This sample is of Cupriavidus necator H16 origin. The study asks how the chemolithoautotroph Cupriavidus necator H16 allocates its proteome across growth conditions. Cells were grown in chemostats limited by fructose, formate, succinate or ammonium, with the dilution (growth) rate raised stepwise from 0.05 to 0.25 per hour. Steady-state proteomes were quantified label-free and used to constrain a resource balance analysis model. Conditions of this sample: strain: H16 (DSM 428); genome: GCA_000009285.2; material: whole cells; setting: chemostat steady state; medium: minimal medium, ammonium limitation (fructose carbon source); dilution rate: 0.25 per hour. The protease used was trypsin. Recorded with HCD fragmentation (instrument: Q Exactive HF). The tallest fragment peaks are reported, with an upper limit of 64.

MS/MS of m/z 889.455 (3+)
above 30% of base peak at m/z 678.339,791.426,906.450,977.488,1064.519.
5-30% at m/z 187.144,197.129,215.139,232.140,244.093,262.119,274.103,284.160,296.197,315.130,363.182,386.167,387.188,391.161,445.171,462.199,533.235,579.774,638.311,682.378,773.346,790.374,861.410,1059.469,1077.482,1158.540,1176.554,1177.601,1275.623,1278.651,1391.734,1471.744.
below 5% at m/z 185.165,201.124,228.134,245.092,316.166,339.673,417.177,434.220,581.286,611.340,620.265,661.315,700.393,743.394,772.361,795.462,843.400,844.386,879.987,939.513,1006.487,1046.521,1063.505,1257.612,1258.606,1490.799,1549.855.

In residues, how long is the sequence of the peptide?
26 amino acid residues.

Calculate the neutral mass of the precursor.
2665.343 Da; that is (m/z − 1.00728) times 3.

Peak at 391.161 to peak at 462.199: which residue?
Here the gap is 71.038, a match for alanine (A) with its residue mass of 71.037.

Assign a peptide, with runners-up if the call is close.
FNEAASGLAN[+0.9840]TVVLTISADLPFAMGR
Probability: 95%

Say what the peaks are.
1064.519 [y10] | 678.339 [y6] | 906.450 [y8] | 791.426 [y7] | 977.488 [y9] | 1278.651 [y12] | 1177.601 [y11] | 1176.554 [b12] | 1391.734 [y13] | 262.119 [b2] | 790.374 [b8] | 232.140 [y2] | 1158.540 [b12-18] | 1275.623 [b13] | 187.144 [internal LT-28] | 533.235 [b5] | 391.161 [b3] | 462.199 [b4] | 215.139 [internal LT] | 861.410 [b9] | 1059.469 [b11-18] | 363.182 [y3] | 1471.744 [b15-18] | 1077.482 [b11] | 315.130 [internal NEA] | 445.171 [b4-17] | 773.346 [b8-17] | 197.129 [internal LT-18] | 386.167 [internal NEAA] | 387.188 [internal AN[+0.9840]TV] | 244.093 [internal NE] | 274.103 [internal SAD] | 1490.799 [y14] | 581.286 [y5] | 201.124 [internal TV] | 1258.606 [b13-17] | 434.220 [y4] | 339.673 [y6^2+] | 620.265 [b6] | 772.361 [b8-18] | 1257.612 [b13-18] | 661.315 [y6-17] | 844.386 [b9-17] | 245.092 [b2-17] | 316.166 [internal PFA] | 843.400 [b9-18]

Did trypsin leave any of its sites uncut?
No.